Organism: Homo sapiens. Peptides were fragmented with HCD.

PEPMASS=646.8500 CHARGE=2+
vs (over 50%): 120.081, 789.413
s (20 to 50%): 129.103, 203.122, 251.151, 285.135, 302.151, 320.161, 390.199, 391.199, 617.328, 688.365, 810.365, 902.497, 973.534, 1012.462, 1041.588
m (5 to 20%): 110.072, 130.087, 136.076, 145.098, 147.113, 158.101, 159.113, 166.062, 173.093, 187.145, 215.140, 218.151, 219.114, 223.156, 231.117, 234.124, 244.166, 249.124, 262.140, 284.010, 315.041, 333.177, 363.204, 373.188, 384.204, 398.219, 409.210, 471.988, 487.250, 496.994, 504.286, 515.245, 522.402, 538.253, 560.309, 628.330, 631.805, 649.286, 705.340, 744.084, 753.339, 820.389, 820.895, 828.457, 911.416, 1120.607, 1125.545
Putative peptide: ATFAITAGGIGDAK
Assignment confidence: near certain
PTMs: none
Molecular formula: C57H93N15O19
Intensity explained: 55%
Source protein: Meiotic recombination protein DMC1/LIM15 homolog (DMC1, Q14565)
Labelled peaks:
147.113 y1+
218.151 y2+
333.177 y3+
390.199 y4+
560.309 y6+
617.328 y7+
688.365 y8+
789.413 y9+
902.497 y10+
973.534 y11+
1120.607 y12+
173.093 b2+
320.161 b3+
391.199 b4+
504.286 b5+
129.103 y1-H2O+
130.087 y1-NH3+
302.151 b3-H2O+
373.188 b4-H2O+
145.098 a2+
363.204 a4+
187.145 int(IT-CO)
215.140 int(IT)
219.114 int(FA)
249.124 int(TF)
120.081 Imm-F